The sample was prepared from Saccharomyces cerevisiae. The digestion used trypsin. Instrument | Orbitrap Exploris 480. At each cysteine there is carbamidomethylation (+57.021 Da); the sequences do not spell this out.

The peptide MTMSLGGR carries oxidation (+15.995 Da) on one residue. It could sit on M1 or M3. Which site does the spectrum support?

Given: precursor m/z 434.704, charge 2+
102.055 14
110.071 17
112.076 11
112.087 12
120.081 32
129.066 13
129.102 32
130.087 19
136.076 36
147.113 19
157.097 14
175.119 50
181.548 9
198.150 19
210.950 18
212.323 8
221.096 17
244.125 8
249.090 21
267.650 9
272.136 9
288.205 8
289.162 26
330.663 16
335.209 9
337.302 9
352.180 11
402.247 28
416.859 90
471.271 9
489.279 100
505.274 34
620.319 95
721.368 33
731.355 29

It sits on M1: M[+15.9949]TMSLGGR. b2 at 249.090, y6 at 620.319 and y7 at 721.368 can be matched with the modification on M1, but not with it on M3.

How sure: confident
Fragment assignments:
489.279 → y5
620.319 → y6
175.119 → y1
721.368 → y7
402.247 → y4
289.162 → y3
249.090 → b2
221.096 → a2
112.087 → immonium R-NH3
352.180 → y7-H2O^2
471.271 → y5-H2O
272.136 → y3-NH3